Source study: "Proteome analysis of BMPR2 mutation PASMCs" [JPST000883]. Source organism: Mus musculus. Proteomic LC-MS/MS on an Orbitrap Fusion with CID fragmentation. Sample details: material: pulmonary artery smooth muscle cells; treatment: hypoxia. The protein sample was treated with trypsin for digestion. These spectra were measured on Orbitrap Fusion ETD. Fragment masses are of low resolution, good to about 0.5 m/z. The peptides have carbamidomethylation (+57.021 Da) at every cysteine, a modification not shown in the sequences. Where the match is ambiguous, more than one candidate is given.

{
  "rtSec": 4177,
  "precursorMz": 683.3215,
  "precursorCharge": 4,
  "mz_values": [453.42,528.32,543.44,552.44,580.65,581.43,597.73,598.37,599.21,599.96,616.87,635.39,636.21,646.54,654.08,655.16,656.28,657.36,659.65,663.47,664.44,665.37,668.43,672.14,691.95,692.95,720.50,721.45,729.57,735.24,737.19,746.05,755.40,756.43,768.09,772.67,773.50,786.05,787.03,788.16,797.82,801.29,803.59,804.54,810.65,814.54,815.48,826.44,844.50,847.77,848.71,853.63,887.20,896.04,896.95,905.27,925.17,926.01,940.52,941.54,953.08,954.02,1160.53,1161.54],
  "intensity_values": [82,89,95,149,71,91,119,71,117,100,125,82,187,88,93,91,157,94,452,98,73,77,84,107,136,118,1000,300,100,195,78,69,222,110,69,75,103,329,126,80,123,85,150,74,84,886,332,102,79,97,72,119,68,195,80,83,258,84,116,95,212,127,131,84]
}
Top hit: TAELLQVANYGMGGQYEPHFDFSR
Match probability: 99%
Modifications: none
Calculated mass: 2729.2544 Da
Share of listed intensity explained: 50%
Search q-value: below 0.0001
Protein: Prolyl 4-hydroxylase subunit alpha-2 (P4ha2, Q60716)
Location: 414-437
Measured neutral mass: 2729.257 Da
Peak assignments: 528.32 = b5, 646.54 = b12^2+, 656.28 = b6, 659.65 = y17^3+, 663.47 = y10^2+, 691.95 = y11^2+, 720.50 = y12^2+, 735.24 = y19^3+, 755.40 = b7, 756.43 = b7 isotope, 772.67 = y20^3+, 786.05 = y13^2+, 814.54 = y14^2+, 826.44 = b8, 853.63 = y22^3+, 896.04 = y15^2+, 905.27 = y7, 940.52 = b9, 953.08 = y16^2+ or b18-18^2+, 1160.53 = b11